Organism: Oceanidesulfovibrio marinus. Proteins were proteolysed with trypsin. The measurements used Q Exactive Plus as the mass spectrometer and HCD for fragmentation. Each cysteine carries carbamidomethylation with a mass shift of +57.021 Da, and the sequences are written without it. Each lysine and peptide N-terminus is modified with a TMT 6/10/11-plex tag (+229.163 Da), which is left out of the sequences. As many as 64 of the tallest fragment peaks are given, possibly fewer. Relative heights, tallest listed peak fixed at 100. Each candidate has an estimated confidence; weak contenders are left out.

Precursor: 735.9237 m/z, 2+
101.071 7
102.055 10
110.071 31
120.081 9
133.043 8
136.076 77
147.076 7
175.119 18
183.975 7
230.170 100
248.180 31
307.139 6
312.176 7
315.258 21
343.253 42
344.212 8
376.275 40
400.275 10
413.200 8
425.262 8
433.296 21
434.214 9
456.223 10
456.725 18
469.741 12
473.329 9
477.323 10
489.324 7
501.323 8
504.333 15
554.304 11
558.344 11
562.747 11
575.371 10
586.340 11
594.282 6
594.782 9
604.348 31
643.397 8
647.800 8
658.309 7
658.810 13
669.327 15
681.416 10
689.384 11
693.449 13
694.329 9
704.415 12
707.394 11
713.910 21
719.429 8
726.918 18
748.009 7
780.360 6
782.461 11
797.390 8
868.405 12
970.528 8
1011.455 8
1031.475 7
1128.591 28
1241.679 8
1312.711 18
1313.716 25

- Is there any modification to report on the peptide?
  Negative.

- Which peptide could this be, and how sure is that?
  IGTGMTGFTK
Conf.: 0.99
Alternatives: none found

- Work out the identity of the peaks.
  376.275 y1 +K; 477.323 y2 +T; 681.416 y4 +GF; 782.461 y5 +T; 970.528 y7 +GM; 1128.591 y9 +GT; 343.253 b1 +I; 400.275 b2 +G; 501.323 b3 +T; 558.344 b4 +G; 689.384 b5 +M; 315.258 a1; 473.329 a3; 726.918 p-H2O(2+); 120.081 immonium F; 230.170 intact tag

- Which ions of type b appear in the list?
  b1, b2, b3, b4 and b5.

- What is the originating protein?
  Electron transfer flavoprotein-ubiquinone oxidoreductase (E8L03_08905, A0ABX6NM05), residues 430 to 439; it is shared, with other genes numbering 1.